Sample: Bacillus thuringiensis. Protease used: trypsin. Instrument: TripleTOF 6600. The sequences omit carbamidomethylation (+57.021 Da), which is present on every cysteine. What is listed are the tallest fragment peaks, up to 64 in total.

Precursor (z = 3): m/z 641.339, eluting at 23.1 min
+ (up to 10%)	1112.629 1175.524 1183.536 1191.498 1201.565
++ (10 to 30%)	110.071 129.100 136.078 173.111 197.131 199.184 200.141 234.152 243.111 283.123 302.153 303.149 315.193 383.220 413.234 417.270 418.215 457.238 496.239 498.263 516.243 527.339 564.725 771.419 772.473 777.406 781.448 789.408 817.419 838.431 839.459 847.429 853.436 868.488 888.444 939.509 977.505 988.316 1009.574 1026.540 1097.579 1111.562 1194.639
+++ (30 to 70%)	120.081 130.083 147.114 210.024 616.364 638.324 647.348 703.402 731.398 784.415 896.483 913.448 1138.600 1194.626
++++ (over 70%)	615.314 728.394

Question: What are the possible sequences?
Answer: RTEEVIPALEHMVQAAK
Match confidence: 90%

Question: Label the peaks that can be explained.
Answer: 110.071 H immonium, 147.114 y1, 200.141 y2-H2O, 413.234 b7 2+, 457.238 y8 2+, 516.243 b4, 615.314 b5, 647.348 y6, 728.394 b6, 784.415 y7, 817.419 b14 2+, 868.488 a8, 888.444 b16 2+, 896.483 b8, 913.448 y8, 1009.574 b9, 1026.540 y9, 1097.579 y10, 1138.600 b10, 1194.626 y11

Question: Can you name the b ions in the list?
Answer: b4, b5, b6, b7, b8, b9, b10, b14 and b16.